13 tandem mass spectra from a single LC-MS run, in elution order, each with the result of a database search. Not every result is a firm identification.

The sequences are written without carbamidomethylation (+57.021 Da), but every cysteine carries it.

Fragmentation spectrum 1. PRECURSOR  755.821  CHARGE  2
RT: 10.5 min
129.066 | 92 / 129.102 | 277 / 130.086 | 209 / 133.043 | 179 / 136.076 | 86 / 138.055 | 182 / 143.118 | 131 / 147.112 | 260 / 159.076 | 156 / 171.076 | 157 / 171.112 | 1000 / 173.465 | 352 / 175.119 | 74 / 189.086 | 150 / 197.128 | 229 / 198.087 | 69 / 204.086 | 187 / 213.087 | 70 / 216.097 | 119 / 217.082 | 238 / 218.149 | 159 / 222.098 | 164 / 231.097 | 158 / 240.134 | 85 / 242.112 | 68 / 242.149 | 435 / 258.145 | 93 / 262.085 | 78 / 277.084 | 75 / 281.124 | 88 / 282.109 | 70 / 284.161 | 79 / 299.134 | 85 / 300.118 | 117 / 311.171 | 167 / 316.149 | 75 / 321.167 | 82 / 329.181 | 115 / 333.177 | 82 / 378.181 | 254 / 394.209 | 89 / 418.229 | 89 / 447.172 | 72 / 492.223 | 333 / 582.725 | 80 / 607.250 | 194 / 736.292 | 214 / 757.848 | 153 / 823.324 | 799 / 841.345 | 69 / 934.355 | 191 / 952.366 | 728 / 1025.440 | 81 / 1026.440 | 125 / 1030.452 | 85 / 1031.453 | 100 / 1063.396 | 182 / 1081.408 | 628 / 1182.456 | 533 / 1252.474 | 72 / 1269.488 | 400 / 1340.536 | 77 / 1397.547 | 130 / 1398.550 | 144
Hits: {"LGASTEESEDNCAK": "99%"}
Termini: one end was not made by the enzyme
Fragment ions:
- b2, 171.112
- y7, 823.324
- y8, 952.366
- y9, 1081.408
- y10, 1182.456
- b3, 242.149
- y11, 1269.488
- y4, 492.223
- y1-18, 129.102
- y1, 147.112
- y3, 378.181
- int. ES, 217.082
- y6, 736.292
- y1-17, 130.086
- y5, 607.250
- y8-18, 934.355
- y9-18, 1063.396
- C(cam) immonium, 133.043
- b4-18, 311.171
- y2, 218.149
- int. TE, 231.097
- int. ST-18, 171.076
- int. AS, 159.076
- int. ST, 189.086
- y13 M+1, 1398.550
- a2, 143.118
- y13, 1397.547
- int. GAS, 216.097
- b4, 329.181
- int. GA, 129.066
- y10-18(2+), 582.725
- y12, 1340.536
- int. STEE, 447.172
- int. TE-18, 213.087
- int. GAS-18, 198.087

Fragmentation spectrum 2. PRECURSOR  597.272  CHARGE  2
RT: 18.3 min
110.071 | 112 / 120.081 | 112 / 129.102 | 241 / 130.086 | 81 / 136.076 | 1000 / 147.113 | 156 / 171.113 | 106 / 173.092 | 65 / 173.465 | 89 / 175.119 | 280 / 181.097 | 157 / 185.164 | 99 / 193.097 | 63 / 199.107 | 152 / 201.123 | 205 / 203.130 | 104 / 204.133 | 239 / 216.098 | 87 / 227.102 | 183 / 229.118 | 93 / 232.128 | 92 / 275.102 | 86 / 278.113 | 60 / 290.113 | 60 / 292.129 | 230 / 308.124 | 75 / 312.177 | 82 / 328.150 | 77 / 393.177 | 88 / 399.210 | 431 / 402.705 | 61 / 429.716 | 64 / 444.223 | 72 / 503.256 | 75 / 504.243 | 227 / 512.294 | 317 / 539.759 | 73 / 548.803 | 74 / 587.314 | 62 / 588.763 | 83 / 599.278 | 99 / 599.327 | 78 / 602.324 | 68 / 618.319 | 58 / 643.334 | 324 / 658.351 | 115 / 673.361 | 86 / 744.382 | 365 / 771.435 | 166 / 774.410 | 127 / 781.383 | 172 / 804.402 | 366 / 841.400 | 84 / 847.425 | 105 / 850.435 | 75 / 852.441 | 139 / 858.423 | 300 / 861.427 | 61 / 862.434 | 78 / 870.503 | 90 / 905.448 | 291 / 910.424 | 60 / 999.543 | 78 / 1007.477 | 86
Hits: {"N[+0.9840]GYNTMISHR": "99%"}
Fragment ions:
- Y immonium, 136.076
- y3, 399.210
- y6, 744.382
- y5, 643.334
- y4, 512.294
- y7, 858.423
- y1, 175.119
- H immonium, 110.071
- y7-17, 841.400
- precursor-17(2+), 588.763
- y2, 312.177
- a3, 308.124
- y9(2+), 539.759
- y7(2+), 429.716

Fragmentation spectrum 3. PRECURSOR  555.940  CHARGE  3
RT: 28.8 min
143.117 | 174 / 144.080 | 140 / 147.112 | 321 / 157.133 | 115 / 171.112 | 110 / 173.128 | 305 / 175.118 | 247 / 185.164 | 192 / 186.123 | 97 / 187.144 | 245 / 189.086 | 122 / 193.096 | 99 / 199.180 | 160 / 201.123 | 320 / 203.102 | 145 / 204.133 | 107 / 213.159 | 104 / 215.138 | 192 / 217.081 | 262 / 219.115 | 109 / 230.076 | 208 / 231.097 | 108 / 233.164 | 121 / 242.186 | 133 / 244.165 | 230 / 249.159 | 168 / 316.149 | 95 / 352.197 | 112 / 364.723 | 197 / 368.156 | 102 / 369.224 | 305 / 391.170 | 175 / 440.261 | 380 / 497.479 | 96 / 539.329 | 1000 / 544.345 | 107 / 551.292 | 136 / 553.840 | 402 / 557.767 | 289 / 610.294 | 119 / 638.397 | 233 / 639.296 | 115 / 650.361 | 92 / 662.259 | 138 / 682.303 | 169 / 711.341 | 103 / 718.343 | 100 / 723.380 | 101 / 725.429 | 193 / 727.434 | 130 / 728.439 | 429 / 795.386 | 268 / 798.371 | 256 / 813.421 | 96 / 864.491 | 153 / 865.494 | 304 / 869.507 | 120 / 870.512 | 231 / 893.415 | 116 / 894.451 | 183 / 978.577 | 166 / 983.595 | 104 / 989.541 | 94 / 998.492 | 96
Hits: {"TEHM[+15.9949]FFEPDRIPK as its M+3 isotope": "60%"}
Fragment ions:
- y1, 147.112
- y2, 244.165
- y6, 725.429
- a2, 203.102
- b5, 662.259
- b2, 231.097
- b3, 368.156

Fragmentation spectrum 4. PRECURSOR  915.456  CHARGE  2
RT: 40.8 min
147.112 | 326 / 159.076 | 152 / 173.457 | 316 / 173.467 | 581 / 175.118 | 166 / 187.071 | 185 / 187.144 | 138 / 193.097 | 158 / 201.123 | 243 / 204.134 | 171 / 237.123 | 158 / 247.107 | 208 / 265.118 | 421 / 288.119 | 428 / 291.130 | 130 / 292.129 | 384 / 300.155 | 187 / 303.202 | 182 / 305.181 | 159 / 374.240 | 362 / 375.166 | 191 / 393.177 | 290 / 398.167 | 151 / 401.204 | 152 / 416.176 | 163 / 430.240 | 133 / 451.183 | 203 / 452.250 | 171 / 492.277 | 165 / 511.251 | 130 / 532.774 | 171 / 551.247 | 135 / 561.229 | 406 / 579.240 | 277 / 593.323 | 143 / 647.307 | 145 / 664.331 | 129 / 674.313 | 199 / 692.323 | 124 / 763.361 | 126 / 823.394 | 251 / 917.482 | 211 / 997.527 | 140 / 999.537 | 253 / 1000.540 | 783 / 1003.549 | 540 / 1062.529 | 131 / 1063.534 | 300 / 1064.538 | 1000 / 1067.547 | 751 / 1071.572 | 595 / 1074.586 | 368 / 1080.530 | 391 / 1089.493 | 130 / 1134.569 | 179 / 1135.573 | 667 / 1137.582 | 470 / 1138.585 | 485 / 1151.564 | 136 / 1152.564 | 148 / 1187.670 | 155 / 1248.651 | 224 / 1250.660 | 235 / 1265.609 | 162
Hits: {"GAYTGEISAEM[+15.9949]LVDAGVK as its M+3 isotope": "65%", "GAYTGEIASEM[+15.9949]LVDAGVK as its M+3 isotope": "10%"}
Fragment ions (top candidate):
- y11, 1135.573
- y11-64, 1071.572
- int. TGE, 288.119
- b6-18, 561.229
- b3, 292.129
- y4, 374.240
- y1, 147.112
- b4, 393.177
- b6, 579.240
- y12, 1248.651
- int. YTGE, 451.183
- b7-18, 674.313
- b4-18, 375.166
- int. GEI, 300.155
- y3, 303.202
- int. TGEI, 401.204
- a6, 551.247
- a7, 664.331
- b7, 692.323

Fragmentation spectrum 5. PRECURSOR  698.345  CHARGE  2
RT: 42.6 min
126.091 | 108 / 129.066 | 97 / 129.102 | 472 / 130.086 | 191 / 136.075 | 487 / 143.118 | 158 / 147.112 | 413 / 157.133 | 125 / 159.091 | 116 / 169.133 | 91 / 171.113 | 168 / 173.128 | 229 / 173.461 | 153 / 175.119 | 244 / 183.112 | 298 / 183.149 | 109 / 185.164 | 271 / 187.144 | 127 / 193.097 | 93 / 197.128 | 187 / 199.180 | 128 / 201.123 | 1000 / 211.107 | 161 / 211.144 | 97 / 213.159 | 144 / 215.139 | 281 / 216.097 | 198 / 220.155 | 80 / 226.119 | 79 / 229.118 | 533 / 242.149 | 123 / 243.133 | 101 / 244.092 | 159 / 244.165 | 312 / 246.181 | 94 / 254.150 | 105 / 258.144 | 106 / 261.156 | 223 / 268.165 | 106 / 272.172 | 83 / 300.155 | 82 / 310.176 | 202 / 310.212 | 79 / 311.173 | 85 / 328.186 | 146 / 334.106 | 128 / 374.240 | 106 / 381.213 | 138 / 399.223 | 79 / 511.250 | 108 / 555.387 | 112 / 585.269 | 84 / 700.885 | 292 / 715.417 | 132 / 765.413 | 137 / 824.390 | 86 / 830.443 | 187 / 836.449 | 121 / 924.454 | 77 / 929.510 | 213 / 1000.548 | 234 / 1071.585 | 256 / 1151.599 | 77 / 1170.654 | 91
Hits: {"NEADSLIFQTEK as its M+1 isotope": "55%"}
Fragment ions:
- y1-18, 129.102
- y1, 147.112
- a2, 216.097
- y1-17, 130.086
- b2, 244.092
- y6, 765.413
- y2-18, 258.144
- y10, 1151.599

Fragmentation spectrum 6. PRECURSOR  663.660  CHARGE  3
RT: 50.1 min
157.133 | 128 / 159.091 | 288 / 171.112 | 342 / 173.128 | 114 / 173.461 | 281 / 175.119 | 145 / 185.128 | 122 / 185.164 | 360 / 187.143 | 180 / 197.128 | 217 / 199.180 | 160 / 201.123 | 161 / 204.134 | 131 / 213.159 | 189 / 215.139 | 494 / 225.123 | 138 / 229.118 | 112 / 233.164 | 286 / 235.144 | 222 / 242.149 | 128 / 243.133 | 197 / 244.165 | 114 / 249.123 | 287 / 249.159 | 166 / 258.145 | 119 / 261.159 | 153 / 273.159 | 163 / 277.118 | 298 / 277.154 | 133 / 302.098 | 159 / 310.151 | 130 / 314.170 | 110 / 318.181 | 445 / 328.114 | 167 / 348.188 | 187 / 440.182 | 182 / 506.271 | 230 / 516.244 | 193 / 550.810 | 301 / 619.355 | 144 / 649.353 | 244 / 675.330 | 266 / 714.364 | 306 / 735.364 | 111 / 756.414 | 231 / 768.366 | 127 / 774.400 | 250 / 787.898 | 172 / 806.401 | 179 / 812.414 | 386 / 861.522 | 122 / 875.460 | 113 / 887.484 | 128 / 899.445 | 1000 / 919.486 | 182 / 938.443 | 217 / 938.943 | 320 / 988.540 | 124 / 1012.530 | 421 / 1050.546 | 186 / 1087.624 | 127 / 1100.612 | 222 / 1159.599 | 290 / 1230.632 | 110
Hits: {"TAHELGCDTFVHISFPR as its M+2 isotope": "65%"}
Fragment ions:
- y6, 756.414
- y4, 506.271
- y1, 175.119
- y5, 619.355
- b3, 310.151

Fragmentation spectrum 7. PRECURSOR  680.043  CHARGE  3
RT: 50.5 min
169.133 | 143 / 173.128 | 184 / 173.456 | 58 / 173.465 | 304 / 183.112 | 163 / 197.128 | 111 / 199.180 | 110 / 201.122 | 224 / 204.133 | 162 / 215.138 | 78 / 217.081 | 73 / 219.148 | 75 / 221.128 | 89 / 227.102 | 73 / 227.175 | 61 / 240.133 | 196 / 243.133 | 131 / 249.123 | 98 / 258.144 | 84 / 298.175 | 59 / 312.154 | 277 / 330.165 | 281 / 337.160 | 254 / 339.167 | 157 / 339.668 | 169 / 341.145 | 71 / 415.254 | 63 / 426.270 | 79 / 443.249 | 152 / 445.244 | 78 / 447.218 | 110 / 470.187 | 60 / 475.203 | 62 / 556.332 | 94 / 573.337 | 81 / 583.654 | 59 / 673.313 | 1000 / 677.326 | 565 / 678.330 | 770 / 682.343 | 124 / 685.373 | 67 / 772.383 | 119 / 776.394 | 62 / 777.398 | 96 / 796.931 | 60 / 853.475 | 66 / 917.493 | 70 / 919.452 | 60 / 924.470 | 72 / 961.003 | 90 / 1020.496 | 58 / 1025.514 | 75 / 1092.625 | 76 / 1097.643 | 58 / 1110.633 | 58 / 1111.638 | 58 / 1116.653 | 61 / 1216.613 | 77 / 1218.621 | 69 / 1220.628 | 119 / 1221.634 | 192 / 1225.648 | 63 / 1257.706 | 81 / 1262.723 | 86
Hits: {"SEIIIEPAKDNNNLGAIVK": "30%", "YVPVSETIQGFKEIIEGK as its M+1 isotope": "5%"}
Fragment ions (top candidate):
- b3, 330.165
- b3-18, 312.154
- b4, 443.249
- b5, 556.332
- b2, 217.081
- b6, 685.373
- a4, 415.254
- b14(2+), 776.394

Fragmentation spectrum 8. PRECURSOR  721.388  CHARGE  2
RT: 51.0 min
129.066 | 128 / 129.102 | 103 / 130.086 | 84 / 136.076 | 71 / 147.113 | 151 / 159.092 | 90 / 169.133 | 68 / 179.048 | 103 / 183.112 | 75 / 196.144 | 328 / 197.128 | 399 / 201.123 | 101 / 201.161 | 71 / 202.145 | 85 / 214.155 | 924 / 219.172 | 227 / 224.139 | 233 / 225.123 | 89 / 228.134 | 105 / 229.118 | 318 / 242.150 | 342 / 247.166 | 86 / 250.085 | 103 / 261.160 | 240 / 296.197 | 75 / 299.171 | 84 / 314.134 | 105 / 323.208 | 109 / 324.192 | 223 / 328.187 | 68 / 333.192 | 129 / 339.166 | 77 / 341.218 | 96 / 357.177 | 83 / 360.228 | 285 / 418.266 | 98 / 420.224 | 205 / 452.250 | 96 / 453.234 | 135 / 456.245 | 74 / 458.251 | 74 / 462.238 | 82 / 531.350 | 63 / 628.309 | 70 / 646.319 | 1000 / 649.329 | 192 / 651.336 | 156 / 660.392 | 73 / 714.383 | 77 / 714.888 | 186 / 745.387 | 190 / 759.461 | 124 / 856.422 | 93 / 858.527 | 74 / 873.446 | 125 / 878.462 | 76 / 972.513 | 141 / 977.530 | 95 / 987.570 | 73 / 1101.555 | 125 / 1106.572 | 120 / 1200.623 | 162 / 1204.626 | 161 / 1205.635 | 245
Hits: unidentified

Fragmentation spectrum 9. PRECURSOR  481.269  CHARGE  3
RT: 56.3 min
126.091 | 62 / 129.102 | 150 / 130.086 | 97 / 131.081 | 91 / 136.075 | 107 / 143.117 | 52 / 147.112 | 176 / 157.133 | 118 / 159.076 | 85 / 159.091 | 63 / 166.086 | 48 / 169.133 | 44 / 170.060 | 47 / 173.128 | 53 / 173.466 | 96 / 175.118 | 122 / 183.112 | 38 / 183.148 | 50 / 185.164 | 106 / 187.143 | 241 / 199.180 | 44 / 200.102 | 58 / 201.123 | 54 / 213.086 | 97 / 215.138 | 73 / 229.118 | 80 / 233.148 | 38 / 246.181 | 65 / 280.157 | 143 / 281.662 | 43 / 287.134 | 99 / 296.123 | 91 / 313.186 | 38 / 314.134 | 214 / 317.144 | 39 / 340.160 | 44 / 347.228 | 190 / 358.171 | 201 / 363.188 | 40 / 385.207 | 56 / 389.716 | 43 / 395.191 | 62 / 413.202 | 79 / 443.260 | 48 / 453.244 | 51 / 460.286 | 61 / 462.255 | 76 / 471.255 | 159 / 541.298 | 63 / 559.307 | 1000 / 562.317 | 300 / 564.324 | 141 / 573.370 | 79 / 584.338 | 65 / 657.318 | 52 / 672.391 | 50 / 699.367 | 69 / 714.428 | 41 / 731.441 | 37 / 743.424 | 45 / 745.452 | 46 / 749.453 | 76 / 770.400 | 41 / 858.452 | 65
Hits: {"SAQALIDAIPDTVK": "99%"}
Termini: one end was not made by the enzyme
Fragment ions:
- y5, 559.307
- int. PDT, 314.134
- b4, 358.171
- y3, 347.228
- y1, 147.112
- b5, 471.255
- y1-18, 129.102
- y5(2+), 280.157
- b3, 287.134
- y1-17, 130.086
- int. PD, 213.086
- int. PDT-18, 296.123
- a2, 131.081
- b2, 159.076
- int. ID, 229.118
- int. PDTV, 413.202
- y4, 462.255
- b7, 699.367
- b6, 584.338
- y8, 858.452
- y2, 246.181
- y5-18, 541.298
- int. AQ, 200.102
- int. TV, 201.123
- int. TV-28, 173.128
- b5-18, 453.244
- y6, 672.391
- a5, 443.260
- y7, 743.424
- b4-18, 340.160
- b8, 770.400
- int. QAL, 313.186
- int. TV-18, 183.112

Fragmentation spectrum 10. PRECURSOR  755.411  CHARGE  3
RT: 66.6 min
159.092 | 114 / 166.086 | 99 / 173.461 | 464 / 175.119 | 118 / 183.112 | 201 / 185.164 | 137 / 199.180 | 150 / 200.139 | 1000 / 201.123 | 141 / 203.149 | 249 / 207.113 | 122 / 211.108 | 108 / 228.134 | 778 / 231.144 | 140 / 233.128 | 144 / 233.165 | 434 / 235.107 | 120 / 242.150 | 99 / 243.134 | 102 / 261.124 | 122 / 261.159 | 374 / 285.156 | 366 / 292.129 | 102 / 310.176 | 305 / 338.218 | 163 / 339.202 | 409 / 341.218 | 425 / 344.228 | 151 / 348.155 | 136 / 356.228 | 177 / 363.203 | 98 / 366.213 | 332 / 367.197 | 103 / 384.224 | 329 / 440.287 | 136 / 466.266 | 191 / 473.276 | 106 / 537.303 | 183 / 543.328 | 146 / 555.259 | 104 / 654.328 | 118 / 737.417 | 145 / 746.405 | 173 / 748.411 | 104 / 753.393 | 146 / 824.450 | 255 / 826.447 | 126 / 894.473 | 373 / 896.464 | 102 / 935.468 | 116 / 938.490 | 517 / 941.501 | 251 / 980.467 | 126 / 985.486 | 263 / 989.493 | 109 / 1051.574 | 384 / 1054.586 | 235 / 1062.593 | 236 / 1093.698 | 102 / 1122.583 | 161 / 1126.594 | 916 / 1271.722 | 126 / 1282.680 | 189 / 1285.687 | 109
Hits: {"NIIVGQSGGPTSVINSSLAGVYK as its M+3 isotope": "99%"}
Fragment ions:
- a2, 200.139
- b2, 228.134
- y9, 938.490
- b3, 341.218
- y10, 1051.574
- int. VGQ, 285.156
- y2, 310.176
- y8, 824.450
- y4, 466.266
- y5, 537.303
- y7, 737.417
- b4, 440.287
- b9, 826.447
- b2-17, 211.108
- precursor-18(3+), 748.411
- int. LAG, 242.150

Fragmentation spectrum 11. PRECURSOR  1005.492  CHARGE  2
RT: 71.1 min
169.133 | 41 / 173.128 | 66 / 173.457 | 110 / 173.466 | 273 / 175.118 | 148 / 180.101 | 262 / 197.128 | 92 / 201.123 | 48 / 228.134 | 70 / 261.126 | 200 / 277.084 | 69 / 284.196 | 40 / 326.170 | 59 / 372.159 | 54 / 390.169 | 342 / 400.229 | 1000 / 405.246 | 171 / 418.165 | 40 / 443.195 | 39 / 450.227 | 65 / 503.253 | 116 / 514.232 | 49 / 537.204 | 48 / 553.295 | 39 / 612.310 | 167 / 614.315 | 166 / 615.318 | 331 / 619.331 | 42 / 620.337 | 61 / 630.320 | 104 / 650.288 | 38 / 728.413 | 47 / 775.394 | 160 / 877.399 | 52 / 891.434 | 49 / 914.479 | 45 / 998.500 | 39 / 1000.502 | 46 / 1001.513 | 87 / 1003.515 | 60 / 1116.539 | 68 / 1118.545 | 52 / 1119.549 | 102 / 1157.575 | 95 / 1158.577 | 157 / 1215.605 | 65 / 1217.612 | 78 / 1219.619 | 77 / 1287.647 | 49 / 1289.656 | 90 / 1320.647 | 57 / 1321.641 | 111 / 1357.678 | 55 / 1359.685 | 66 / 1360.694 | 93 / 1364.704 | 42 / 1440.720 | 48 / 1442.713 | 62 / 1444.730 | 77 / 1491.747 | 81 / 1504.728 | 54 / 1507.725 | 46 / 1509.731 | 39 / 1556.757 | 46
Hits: {"M[+15.9949]LEPYAAVPDWQQFAPK as its M+3 isotope": "45%"}
Fragment ions:
- b3, 390.169
- b2, 261.126
- b2-64, 197.128
- y9, 1116.539
- y10, 1215.605
- b3-64, 326.170
- y12, 1357.678
- b3-18, 372.159
- b8, 891.434
- b5, 650.288

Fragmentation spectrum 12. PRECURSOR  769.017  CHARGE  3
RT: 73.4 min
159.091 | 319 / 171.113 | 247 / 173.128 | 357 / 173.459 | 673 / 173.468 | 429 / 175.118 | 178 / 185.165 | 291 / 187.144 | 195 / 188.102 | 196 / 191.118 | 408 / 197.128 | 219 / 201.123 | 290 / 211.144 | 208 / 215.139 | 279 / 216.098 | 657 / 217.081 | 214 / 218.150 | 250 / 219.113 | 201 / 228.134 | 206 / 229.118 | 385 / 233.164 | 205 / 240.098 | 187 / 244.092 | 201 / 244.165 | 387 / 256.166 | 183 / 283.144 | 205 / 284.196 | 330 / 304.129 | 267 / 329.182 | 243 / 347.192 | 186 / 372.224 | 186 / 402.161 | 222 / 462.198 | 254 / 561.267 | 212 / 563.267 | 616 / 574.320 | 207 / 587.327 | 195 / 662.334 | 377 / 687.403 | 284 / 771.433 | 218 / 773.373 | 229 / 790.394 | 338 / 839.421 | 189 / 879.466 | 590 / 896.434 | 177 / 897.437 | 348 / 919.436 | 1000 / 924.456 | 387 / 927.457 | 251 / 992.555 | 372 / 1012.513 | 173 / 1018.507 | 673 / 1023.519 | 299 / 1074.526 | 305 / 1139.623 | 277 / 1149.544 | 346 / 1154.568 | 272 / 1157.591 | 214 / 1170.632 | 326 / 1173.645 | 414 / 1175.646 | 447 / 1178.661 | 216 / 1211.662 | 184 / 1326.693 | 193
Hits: {"AFQDVSSFDSAMVEQVSEEAK as its M+1 isotope": "99%"}
Fragment ions:
- y8, 919.436
- y9, 1018.507
- y5, 563.267
- a2, 191.118
- y6, 662.334
- y10, 1149.544
- y7, 790.394
- y2-17, 201.123
- b4, 462.198
- y2, 218.150
- y3-18, 329.182
- y7-17, 773.373
- b5, 561.267
- b2, 219.113
- y3, 347.192

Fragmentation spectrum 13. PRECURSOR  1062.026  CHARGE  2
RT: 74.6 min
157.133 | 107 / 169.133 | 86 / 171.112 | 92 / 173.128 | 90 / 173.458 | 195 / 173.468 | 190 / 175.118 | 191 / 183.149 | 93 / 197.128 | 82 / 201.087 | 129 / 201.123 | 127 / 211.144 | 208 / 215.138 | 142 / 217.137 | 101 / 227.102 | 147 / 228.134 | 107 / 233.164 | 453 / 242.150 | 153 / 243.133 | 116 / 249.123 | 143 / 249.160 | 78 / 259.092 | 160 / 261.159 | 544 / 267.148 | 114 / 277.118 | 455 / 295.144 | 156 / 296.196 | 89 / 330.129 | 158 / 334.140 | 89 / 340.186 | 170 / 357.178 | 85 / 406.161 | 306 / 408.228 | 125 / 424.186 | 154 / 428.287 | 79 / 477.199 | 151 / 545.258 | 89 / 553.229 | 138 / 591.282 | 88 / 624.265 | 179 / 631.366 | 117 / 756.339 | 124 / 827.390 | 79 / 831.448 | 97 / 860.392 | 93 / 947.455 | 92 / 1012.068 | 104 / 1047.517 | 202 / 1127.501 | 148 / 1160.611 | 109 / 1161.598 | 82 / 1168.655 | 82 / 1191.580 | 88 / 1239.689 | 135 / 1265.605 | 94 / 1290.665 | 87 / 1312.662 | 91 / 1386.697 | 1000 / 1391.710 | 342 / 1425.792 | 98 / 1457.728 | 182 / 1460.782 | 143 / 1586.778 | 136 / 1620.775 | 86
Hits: unknown

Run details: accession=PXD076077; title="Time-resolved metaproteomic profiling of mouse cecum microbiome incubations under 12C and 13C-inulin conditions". Enzyme: trypsin. Data were collected with HCD fragmentation on Orbitrap Fusion.